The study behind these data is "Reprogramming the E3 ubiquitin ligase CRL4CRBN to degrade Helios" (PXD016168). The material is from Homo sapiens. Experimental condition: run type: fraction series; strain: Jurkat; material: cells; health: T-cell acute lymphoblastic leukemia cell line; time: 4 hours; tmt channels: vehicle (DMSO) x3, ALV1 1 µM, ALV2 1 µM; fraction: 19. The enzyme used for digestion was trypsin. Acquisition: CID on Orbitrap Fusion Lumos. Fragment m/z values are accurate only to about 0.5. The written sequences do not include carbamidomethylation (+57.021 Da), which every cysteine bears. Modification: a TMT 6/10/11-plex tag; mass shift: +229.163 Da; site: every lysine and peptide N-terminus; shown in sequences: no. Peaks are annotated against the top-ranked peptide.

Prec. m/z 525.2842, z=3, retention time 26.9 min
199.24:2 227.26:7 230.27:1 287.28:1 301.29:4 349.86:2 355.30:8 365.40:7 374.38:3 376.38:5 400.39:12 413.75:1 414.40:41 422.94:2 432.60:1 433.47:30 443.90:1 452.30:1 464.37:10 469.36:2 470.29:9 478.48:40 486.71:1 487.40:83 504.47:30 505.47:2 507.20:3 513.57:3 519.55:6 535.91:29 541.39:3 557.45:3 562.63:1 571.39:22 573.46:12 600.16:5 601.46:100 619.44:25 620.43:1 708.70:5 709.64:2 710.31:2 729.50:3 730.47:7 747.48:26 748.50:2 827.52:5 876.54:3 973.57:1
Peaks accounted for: y1 +K 376.38 | y2 +G 433.47 | y3 +A 504.47 | y4 +D 619.44 | y5 +Q 747.48 | y5 2+ 374.38 | y6 +E 876.54 | y7 +P 973.57 | y7 2+ 487.40 | b2 +SF 464.37 | b3 +H 601.46 | b5 +PE 827.52 | b5 2+ 414.40 | b6 2+ +Q 478.48 | b7 2+ +D 535.91 | b8 2+ +A 571.39 | b9 2+ +G 600.16 | y5-H2O 729.50 | y5-NH3 730.47 | a3 573.46 | precursor-H2O 3+ 519.55 | y3 M+1 505.47 | y4 M+1 620.43 | y5 M+1 748.50
Candidate: SFHPEQDAGK
Reliability: 0.99
PTMs: only the fixed ones | Share of listed intensity explained: 85% | Cleavages seen: 8 of 9 | Source protein: WD repeat-containing protein 18 (WDR18, Q9BV38) | Measured neutral mass: 1572.831 Da | Residues whose order the peaks leave open: S1-F2